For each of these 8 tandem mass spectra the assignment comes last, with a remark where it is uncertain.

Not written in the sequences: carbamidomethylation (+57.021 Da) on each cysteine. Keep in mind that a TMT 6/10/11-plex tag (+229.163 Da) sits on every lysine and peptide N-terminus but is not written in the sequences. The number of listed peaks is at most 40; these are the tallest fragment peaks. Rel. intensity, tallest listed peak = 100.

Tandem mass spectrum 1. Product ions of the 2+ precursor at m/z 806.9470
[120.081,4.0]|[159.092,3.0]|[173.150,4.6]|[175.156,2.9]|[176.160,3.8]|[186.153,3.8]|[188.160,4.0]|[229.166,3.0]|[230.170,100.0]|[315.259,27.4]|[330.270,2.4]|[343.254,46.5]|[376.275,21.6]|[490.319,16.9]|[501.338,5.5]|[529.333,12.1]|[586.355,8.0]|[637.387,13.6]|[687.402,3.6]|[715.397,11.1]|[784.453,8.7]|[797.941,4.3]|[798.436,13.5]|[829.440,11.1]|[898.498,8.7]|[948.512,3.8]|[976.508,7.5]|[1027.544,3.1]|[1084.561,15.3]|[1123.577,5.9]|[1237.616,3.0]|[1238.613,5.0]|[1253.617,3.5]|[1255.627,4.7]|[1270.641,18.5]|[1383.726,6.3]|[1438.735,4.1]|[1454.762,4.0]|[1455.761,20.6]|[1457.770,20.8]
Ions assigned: 230.17 [cleaved tag]; 343.25 [b1]; 315.26 [a1]; 376.28 [y1]; 1270.64 [y8]; 490.32 [y2]; 1084.56 [y7]; 637.39 [y3]; 798.44 [p-NH3++]; 529.33 [b2]; 829.44 [b5]; 715.40 [b4]; 898.50 [y5]; 784.45 [y4]; 586.36 [b3]; 976.51 [b6]; 1123.58 [b7]; 501.34 [a2]; 797.94 [p-H2O++]; 120.08 [imm F]; 948.51 [a6]; 687.40 [a4]; 1253.62 [y8-NH3]; 1027.54 [y6]; 159.09 [imm W]; 1237.62 [b8]
Sequence: LWGENFFNK (99%)
Formula: C72[13C]8H115N15[15N]2O18; Precursor mass error: -1.3 ppm; Backbone bonds with an ion: 8 of 8; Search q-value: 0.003; Source protein: Elongation factor 2 (EF2, I0CF14)

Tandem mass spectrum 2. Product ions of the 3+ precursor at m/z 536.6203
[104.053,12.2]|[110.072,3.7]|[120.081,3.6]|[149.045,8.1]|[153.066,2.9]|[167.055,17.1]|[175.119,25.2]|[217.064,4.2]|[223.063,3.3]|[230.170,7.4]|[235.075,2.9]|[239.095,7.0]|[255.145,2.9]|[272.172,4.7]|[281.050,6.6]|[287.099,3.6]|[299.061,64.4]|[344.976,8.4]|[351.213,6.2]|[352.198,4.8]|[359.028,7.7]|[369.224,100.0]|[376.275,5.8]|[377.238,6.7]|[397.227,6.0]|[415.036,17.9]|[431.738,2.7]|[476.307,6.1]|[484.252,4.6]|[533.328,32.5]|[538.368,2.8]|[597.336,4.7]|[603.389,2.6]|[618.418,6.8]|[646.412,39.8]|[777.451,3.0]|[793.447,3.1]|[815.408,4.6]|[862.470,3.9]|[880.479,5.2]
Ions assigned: 369.22 [y3]; 646.41 [b4]; 533.33 [b3]; 175.12 [y1]; 104.05 [imm M]; 230.17 [cleaved tag]; 618.42 [a4]; 377.24 [b1]; 351.21 [y3-H2O]; 476.31 [b2]; 880.48 [b6]; 352.20 [y3-NH3]; 272.17 [y2]; 597.34 [y5]; 815.41 [y7]; 484.25 [y4]; 217.06 [internal M[Oxidation]S-H2O]; 862.47 [b6-H2O]; 120.08 [imm F]; 793.45 [b5]; 255.15 [y2-NH3]; 235.08 [internal M[Oxidation]S]
Sequence: FVGLM[Oxidation]SMIDPPR (99%)
Formula: C69[13C]4H119N16[15N]O19S2; Precursor mass error: -1.5 ppm; Backbone bonds with an ion: 11 of 11; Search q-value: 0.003

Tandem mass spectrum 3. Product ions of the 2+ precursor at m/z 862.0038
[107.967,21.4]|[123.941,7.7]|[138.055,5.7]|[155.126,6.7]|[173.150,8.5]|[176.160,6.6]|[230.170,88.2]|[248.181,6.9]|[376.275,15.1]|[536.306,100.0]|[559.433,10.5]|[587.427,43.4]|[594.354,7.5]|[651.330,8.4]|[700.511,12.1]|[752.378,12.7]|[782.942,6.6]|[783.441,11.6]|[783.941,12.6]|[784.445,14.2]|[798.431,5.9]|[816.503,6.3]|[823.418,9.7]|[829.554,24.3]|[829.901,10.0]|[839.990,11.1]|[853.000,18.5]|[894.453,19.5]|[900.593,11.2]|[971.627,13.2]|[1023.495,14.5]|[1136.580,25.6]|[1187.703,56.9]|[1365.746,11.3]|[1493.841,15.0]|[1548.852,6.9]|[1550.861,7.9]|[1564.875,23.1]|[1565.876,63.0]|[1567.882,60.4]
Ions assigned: 536.31 [y2]; 230.17 [cleaved tag]; 1187.70 [b7]; 587.43 [b1]; 1136.58 [y8]; 829.55 [b3]; 894.45 [y6]; 853.00 [p-H2O++]; 376.28 [y1]; 1023.50 [y7]; 971.63 [b5]; 752.38 [y4]; 700.51 [b2]; 900.59 [b4]; 559.43 [a1]; 823.42 [y5]; 651.33 [y3]; 594.35 [b7++]
Sequence: KLEAATDCK (99%)
Formula: C66[13C]12H134N15[15N]3O22S; Precursor mass error: -1.4 ppm; Backbone bonds with an ion: 8 of 8; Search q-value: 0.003; Source protein: Arginine kinase (Q9NH48)

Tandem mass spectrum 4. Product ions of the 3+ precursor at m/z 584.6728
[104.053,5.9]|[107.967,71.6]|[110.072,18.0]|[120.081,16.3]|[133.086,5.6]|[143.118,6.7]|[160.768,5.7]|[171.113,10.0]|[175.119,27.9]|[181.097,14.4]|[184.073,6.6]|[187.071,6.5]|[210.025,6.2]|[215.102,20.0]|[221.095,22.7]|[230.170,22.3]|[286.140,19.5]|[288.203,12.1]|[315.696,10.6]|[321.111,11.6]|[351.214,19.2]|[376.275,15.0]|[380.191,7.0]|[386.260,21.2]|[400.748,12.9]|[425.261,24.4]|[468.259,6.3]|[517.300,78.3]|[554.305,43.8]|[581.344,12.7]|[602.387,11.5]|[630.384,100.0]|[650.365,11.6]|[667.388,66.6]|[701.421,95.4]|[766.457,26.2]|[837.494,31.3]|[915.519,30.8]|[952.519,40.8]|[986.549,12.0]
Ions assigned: 630.38 [b4]; 701.42 [b5]; 517.30 [b3]; 667.39 [y5]; 554.31 [y4]; 952.52 [y8]; 837.49 [y7]; 915.52 [b7]; 175.12 [y1]; 766.46 [y6]; 425.26 [y3]; 230.17 [cleaved tag]; 386.26 [b2]; 215.10 [internal VD]; 286.14 [internal AVD]; 110.07 [imm H]; 288.20 [y2]; 986.55 [b8]; 650.37 [y5-NH3]; 602.39 [a4]; 171.11 [internal AV]; 380.19 [internal IEH]; 143.12 [internal AV-CO]; 187.07 [internal DA]; 104.05 [imm M]
Sequence: GVMLAVDAVIEHLR (99%)
Formula: C75[13C]4H135N20[15N]O21S; Precursor mass error: -0.1 ppm; Backbone bonds with an ion: 12 of 13; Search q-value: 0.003; Source protein: Heat shock protein 60 (HSP60, A0A0H4ADE0)

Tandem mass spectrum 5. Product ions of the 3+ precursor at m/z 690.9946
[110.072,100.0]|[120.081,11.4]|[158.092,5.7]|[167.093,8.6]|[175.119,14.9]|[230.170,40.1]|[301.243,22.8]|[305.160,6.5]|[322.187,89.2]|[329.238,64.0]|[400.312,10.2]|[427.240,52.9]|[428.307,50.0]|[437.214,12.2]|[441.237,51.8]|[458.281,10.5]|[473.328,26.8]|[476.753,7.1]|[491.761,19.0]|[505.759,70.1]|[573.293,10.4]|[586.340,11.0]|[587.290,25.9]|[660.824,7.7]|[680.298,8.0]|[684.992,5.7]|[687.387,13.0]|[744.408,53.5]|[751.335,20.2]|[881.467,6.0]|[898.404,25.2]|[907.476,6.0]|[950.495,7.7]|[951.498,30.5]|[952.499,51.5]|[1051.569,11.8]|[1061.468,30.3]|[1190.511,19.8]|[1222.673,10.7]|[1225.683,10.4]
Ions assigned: 110.07 [imm H]; 322.19 [y2]; 505.76 [b7++]; 329.24 [b1]; 744.41 [b5]; 441.24 [b6++]; 230.17 [cleaved tag]; 1061.47 [y8]; 587.29 [b8++]; 898.40 [y7]; 301.24 [a1]; 751.34 [y6]; 1190.51 [y9]; 175.12 [y1]; 687.39 [b4]; 437.21 [y3]; 120.08 [imm F]; 586.34 [b3]; 458.28 [b2]; 680.30 [y5]; 660.82 [b9++]; 305.16 [y2-NH3]; 881.47 [b6]; 684.99 [p-H2O+++]; 158.09 [y1-NH3]
Sequence: VEQTGHEYFAQDDFR (99%)
Formula: C89[13C]4H132N23[15N]O30; Precursor mass error: -1.3 ppm; Backbone bonds with an ion: 13 of 14; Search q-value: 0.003; Source protein: protein-glutamine gamma-glutamyltransferase (A0A0P0II04)

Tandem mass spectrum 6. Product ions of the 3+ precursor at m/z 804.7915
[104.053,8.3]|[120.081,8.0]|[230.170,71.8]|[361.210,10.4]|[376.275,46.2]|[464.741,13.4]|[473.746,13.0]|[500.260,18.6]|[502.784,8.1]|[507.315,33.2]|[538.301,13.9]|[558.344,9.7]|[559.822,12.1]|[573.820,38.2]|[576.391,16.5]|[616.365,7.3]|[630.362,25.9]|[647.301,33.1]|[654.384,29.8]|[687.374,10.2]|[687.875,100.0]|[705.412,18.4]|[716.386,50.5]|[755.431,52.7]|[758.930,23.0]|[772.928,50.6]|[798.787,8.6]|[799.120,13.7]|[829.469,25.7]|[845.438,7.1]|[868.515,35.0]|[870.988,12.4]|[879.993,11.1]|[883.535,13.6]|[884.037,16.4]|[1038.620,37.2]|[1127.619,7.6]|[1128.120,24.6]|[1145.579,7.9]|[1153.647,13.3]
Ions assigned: 687.88 [b9++]; 230.17 [cleaved tag]; 755.43 [y4]; 772.93 [b11++]; 716.39 [b10++]; 376.28 [y1]; 573.82 [b7++]; 1038.62 [y7]; 868.52 [y5]; 507.32 [y2]; 647.30 [b4]; 654.38 [y3]; 630.36 [b8++]; 829.47 [b12++]; 884.04 [y12++ isotope]; 538.30 [b6++]; 799.12 [p-NH3+++]; 883.54 [y12++]; 1153.65 [y8]; 870.99 [b13-H2O++]; 879.99 [b13++]; 361.21 [b1]; 798.79 [p-H2O+++]; 104.05 [imm M]; 502.78 [b5++]; 120.08 [imm F]
Sequence: MNGDKAAIDGIITFMK (99%)
Formula: C99[13C]12H185N22[15N]3O29S2; Precursor mass error: +0.1 ppm; Backbone bonds with an ion: 13 of 15; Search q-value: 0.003; Source protein: Triosephosphate isomerase (E2IQA7)

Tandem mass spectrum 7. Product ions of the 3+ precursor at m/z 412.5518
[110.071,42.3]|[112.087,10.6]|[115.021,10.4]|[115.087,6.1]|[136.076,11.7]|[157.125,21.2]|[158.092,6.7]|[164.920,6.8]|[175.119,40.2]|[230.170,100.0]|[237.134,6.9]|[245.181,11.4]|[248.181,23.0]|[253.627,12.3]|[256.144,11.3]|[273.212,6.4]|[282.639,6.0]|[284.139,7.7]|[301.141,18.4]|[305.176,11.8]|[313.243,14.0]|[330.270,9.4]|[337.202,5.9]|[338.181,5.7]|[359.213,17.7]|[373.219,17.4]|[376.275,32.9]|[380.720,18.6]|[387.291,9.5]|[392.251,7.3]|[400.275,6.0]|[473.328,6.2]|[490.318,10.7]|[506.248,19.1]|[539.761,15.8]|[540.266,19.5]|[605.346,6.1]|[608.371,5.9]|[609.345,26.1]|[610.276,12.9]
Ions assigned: no ion series assigned
Sequence: no reliable match

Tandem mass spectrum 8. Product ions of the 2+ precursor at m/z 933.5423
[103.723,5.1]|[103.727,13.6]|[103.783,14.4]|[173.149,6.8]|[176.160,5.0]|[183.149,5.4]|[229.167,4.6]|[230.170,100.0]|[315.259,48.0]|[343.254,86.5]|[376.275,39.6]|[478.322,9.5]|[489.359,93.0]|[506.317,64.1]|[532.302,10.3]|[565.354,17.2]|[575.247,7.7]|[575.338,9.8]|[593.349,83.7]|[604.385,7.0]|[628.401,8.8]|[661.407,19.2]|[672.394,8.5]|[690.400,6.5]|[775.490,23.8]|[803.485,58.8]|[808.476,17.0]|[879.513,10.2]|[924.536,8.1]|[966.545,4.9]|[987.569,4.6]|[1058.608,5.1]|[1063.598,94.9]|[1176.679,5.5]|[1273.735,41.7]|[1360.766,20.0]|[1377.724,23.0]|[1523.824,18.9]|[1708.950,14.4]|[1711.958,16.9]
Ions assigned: 230.17 [cleaved tag]; 1063.60 [y8]; 489.36 [y2]; 343.25 [b1]; 593.35 [b3]; 506.32 [b2]; 803.49 [b5]; 315.26 [a1]; 1273.74 [y10]; 376.28 [y1]; 775.49 [a5]; 1377.72 [b11]; 1360.77 [y11]; 661.41 [y4]; 1523.82 [y12]; 565.35 [a3]; 808.48 [y5]; 532.30 [y8++]; 879.51 [y6]; 575.34 [b3-H2O]; 478.32 [a2]; 672.39 [b4-H2O]; 924.54 [p-H2O++]; 575.25 [internal PSAFGD]; 604.39 [y3]; 690.40 [b4]; 1176.68 [y9]; 1058.61 [b8]; 966.55 [y7]; 987.57 [b7]
Sequence: IYSPIPSAFGDLK (99%)
Formula: C83[13C]8H142N16[15N]2O23; Precursor mass error: -0.2 ppm; Backbone bonds with an ion: 12 of 12; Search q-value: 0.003; Source protein: Hemocyanin subunit 1 (A0A8K1X2Y2)

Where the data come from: The sample was sourced from Eriocheir sinensis. Proteome profiling of the androgenic gland of the Chinese mitten crab, part of a genome project that combined multiple omics to study sexual development. Androgenic gland samples from three crabs were analysed with no experimental groups. Digested with trypsin. The peptide ions were fragmented by HCD; the mass spectrometer was Q Exactive HF.